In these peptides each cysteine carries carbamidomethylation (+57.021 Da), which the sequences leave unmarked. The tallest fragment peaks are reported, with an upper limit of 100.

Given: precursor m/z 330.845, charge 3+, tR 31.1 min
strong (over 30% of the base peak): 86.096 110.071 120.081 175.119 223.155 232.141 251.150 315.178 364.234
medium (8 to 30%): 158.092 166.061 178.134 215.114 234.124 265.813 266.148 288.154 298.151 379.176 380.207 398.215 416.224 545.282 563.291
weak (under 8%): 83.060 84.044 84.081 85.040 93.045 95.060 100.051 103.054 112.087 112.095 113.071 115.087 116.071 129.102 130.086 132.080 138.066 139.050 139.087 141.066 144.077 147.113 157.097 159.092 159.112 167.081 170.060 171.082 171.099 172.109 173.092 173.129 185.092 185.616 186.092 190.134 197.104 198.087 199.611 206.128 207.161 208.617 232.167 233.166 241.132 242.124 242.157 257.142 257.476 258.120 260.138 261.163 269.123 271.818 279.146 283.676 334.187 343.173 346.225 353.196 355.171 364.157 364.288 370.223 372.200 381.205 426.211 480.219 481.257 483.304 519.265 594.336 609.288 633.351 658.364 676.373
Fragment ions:
251.150: b2
110.071: imm H
120.081: imm F
86.096: imm L/I
232.141: y2
364.234: b3
315.178: y3-CH4SO
223.155: a2
175.119: y1
158.092: y1-NH3
379.176: y3
416.224: y4-CH4SO
215.114: y2-NH3
563.291: y5-CH4SO
112.087: imm R-NH3
346.225: b3-H2O
594.336: b5-H2O
676.373: y6-CH4SO
480.219: y4
609.288: y5-H2O
Call: LHLFTM[+15.9949]GR [confident]
Modifications: oxidation on M6
Formula: C44H71N13O11S
Calculated mass: 989.5117 Da
Bond coverage: 6 of 7
Species: Toxoplasma gondii
Precursor neutral mass: 989.513 Da

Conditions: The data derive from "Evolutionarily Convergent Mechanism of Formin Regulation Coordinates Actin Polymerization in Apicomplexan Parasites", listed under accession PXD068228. The analysed material came from Toxoplasma gondii ME49. The sample: strain: ME49; extract: in-gel tryptic digest. Proteins were cut into peptides with trypsin. Acquisition instrument: Orbitrap Eclipse.